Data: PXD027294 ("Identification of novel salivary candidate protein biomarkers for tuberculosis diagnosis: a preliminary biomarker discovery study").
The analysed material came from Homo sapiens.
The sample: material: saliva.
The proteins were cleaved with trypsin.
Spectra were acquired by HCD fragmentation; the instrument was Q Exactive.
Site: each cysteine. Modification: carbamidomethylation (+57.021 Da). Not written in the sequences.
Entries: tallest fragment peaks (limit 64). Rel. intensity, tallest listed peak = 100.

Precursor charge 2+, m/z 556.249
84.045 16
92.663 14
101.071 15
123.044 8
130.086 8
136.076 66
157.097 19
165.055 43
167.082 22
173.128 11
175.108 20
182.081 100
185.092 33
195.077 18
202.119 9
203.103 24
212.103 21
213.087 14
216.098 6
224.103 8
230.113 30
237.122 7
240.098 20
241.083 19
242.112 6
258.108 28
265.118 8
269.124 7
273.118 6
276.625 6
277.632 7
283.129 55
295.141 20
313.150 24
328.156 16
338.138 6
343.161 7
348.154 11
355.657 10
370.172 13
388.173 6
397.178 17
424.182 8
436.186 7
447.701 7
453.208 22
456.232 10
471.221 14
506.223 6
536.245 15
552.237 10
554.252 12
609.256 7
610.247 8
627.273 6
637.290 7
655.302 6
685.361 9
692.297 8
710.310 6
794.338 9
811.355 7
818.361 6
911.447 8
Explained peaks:
  182.081 y(1) +Y
  283.129 y(2) +T
  258.108 b(2) +QE
  627.273 b(6)
  265.118 y(2)-H2O
  240.098 b(2)-H2O
  241.083 b(2)-NH3
  338.138 b(3)-NH3
  424.182 b(4)-H2O
  552.237 b(5)-H2O
  609.256 b(6)-H2O
  610.247 b(6)-NH3
  710.310 b(7)-H2O
  811.355 b(8)-H2O
  101.071 a(1)
  230.113 a(2)
  273.118 SQG internal
  295.141 PSQ-H2O internal
  313.150 PSQ internal
  370.172 PSQG internal
  471.221 PSQGT internal
  84.045 imm. E-H2O
  136.076 imm. Y
Interpretation: QEPSQGTTTY (prob. 0.90)
Molecular formula: C46H70N12O20 | Calculated monoisotopic mass: 1110.4829 Da | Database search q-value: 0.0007 | Termini: one end was not made by the enzyme